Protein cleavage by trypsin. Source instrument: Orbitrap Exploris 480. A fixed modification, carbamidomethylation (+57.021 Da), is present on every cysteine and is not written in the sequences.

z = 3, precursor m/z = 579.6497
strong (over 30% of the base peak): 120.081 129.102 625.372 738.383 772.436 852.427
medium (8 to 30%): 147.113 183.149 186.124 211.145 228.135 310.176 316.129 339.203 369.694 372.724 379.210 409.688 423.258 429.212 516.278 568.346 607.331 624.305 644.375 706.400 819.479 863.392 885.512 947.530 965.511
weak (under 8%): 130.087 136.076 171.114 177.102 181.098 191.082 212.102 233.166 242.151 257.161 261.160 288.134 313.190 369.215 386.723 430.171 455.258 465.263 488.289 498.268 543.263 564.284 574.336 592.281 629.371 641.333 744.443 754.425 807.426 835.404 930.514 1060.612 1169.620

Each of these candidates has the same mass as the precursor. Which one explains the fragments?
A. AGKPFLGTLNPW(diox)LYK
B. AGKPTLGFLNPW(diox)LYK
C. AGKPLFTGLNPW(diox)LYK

It is B, AGKPTLGFLNPW(diox)LYK.

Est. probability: 90%
Peak annotations: 120.08: b3-H2O^2, 129.10: y1-H2O, 130.09: y1-NH3, 136.08: imm. Y, 147.11: y1, 171.11: LG internal, 186.12: GK internal, 212.10: NP internal, 228.14: b5^2, 233.17: FL-CO internal, 257.16: b3, 261.16: FL internal, 288.13: PW(diox)-CO internal, 310.18: y2, 313.19: b7^2, 316.13: PW(diox) internal, 369.22: PTLG internal, 369.69: y5^2, 386.72: b8^2, 423.26: y3, 429.21: PW(diox)L internal, 430.17: NPW(diox) internal, 455.26: b5, 568.35: b6, 592.28: PW(diox)LY internal, 624.31: y4-NH3, 625.37: b7, 629.37: PTLGFL internal, 641.33: y4, 738.38: y5, 744.44: a8, 754.43: b8-H2O, 772.44: b8, 835.40: y6-NH3, 852.43: y6, 885.51: b9, 965.51: y7